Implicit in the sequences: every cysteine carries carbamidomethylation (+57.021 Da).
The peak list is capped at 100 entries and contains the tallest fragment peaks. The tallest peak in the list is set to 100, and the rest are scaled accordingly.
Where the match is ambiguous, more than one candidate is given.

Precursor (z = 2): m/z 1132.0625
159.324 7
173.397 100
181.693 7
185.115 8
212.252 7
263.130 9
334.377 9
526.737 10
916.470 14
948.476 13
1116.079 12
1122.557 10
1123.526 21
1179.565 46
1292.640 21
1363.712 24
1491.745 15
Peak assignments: y10 948.476, y12 1122.557, y13 1179.565, y14 1292.640, y16 1491.745
Candidate: GSAEVQSLQAIGSSGTGASAESLR
Probability: 0.60
Lower-ranked matches: none of these (prob. 0.40)

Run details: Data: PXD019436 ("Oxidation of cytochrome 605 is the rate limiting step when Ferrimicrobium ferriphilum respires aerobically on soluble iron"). The sample under study is from Ferrimicrobium acidiphilum DSM 19497. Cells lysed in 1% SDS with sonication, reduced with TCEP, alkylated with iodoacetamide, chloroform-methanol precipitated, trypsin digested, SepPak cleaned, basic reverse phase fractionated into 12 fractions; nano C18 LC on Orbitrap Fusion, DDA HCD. The sample: run type: fraction series; strain: DSM 19497; material: cells; fraction: basic reverse phase fraction 08. Protein digestion was performed with trypsin. The measurements used Orbitrap Fusion as the mass spectrometer and HCD for fragmentation.